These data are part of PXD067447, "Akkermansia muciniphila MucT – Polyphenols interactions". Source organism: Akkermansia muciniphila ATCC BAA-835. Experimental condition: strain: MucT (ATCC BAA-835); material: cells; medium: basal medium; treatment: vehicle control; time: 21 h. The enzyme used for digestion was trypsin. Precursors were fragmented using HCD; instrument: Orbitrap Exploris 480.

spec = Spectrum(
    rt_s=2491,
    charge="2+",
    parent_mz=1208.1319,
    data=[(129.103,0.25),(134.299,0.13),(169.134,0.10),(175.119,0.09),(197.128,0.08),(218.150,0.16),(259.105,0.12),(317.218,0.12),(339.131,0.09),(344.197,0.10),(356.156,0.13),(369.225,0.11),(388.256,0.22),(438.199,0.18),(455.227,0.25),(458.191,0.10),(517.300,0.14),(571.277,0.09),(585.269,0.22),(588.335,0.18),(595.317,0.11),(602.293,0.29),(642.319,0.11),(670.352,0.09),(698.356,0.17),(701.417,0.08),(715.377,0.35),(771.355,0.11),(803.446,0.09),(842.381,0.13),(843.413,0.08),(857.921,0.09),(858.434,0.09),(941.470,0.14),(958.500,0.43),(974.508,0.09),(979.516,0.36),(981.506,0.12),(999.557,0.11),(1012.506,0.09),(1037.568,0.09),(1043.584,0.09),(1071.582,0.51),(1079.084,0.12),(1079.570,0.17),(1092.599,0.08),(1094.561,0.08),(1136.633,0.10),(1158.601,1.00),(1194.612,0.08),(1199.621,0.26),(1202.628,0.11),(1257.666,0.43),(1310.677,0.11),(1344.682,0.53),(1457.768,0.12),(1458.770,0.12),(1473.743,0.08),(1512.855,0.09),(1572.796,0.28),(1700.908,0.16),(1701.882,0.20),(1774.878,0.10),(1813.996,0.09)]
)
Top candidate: SGNPVFLKDIWPSSGEIAEAVAK, possible; alternatively SGNPVFLKDLWPSSGEIAEAVAK, possible
Mass alone cannot separate the I and L versions.
Peak assignments for the first candidate: 129.103: y1-H2O, 169.134: PV-CO internal, 197.128: PV internal, 218.150: y2, 259.105: b3, 317.218: y3, 339.131: b4-NH3, 344.197: PVF internal, 356.156: b4, 388.256: y4, 438.199: b5-NH3, 455.227: b5, 458.191: PSSGE internal, 517.300: y5, 571.277: PSSGEI internal, 585.269: b6-NH3, 588.335: y6, 602.293: b6, 698.356: b7-NH3, 701.417: y7, 715.377: b7, 857.921: b16 2+, 941.470: b9-NH3, 958.500: b9, 974.508: y10, 1043.584: a10, 1071.582: b10, 1079.084: y20 2+, 1158.601: y12, 1199.621: p-NH3 2+, 1257.666: b11, 1344.682: y13, 1457.768: y14, 1458.770: y14 isotope, 1572.796: y15